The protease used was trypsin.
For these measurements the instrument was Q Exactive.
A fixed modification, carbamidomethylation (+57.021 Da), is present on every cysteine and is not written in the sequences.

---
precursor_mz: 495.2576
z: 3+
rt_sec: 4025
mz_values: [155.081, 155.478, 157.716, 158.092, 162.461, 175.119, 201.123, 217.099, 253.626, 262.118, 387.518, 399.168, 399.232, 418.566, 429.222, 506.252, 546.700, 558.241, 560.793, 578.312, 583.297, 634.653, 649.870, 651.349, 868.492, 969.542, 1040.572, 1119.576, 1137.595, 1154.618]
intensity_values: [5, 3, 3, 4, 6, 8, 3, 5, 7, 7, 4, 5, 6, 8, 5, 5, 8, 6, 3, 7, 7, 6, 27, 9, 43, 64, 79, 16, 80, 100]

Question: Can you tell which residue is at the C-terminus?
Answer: Arginine, written R.

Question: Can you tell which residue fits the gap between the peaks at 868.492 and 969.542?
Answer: Gap: 101.050 | Match: threonine (T) | Residue mass: 101.048

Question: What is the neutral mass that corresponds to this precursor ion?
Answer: 1482.751 Da, found by subtracting 1.00728 from the m/z and multiplying the difference by 3.

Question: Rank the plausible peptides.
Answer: [Gln->pyro-Glu]-QAFNATAVVRHMR (99%)

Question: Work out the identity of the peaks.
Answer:
* 155.081 = a2
* 158.092 = y1-NH3
* 175.119 = y1
* 262.118 = internal-FN
* 399.232 = y6^2
* 651.349 = y11^2
* 868.492 = y7
* 969.542 = y8
* 1040.572 = y9
* 1137.595 = y10-NH3
* 1154.618 = y10

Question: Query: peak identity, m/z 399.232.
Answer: The annotation at m/z 399.232 is y6^2, which stands for the last 6 residues (VVRHMR), charge 2+.

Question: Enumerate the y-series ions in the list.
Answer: y1, y6, y7, y8, y9, y10 and y11.

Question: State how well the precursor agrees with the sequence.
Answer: -0.3 ppm, based on a calculated m/z of 495.2577.

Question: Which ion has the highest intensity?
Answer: m/z 1154.618 represents y10, namely the last 10 residues (NATAVVRHMR), charge 1+.